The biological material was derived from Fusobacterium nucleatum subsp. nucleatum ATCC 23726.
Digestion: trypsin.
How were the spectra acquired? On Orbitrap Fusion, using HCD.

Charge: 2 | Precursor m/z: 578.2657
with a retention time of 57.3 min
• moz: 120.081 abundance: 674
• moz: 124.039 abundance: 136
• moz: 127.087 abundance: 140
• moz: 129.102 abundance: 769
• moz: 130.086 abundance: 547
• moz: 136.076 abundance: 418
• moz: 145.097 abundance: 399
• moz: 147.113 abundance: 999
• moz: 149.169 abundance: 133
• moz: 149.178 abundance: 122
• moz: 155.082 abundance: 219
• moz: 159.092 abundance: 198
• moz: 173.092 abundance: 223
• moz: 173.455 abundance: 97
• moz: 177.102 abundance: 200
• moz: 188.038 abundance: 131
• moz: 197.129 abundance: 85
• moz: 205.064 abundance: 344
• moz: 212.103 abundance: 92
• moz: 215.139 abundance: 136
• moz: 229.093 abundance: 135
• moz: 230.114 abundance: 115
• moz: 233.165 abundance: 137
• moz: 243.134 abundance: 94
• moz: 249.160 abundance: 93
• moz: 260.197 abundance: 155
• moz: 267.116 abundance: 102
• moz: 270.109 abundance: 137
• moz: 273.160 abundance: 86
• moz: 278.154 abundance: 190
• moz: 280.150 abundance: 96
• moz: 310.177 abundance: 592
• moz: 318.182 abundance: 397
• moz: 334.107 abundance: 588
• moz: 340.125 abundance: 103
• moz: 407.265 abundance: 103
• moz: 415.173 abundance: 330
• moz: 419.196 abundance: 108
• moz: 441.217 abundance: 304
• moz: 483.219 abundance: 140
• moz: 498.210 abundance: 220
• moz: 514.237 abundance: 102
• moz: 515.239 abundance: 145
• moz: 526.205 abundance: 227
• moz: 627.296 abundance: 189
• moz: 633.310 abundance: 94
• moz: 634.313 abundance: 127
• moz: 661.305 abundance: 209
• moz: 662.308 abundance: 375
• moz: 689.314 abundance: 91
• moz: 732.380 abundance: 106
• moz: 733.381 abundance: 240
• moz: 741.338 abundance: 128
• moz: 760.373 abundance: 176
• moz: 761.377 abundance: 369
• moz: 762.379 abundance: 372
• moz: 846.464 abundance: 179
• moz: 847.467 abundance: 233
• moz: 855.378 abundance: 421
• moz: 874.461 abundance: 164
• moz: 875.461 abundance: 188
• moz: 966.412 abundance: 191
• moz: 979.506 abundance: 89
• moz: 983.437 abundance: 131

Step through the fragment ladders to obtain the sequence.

Since the precursor at m/z 578.2657 has charge 2+, its neutral mass is 1154.517 Da.

y series, read from the C-terminus, starting from water plus a proton (19.018):
y1 147.113: +128.095 = K
y2 310.177: +163.064 = Y
y3 441.217: +131.040 = M
y4 627.296: +186.079 = W
y5 741.338: +114.042 = N
y6 855.378: +114.040 = N
y7 983.437: +128.059 = Q
Remaining mass between the last y ion and MH+: 172.09 = a gap that may be A + T (this step gives no order)

Putting the steps together: (172.09 Da)QNNWMYK. This is not a full sequence.

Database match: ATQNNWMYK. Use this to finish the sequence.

AT accounts for the 172.09 gap (calc. 172.085).
Calculated mass 1154.518 Da; observed 1154.517 Da.

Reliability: high
Marked peaks: 129.102 -> y1-H2O, 130.086 -> y1-NH3, 136.076 -> immonium Y, 145.097 -> a2, 147.113 -> y1, 155.082 -> b2-H2O, 159.092 -> immonium W, 173.092 -> b2, 310.177 -> y2, 415.173 -> int. NNW, 441.217 -> y3, 627.296 -> y4, 741.338 -> y5, 855.378 -> y6, 966.412 -> y7-NH3, 983.437 -> y7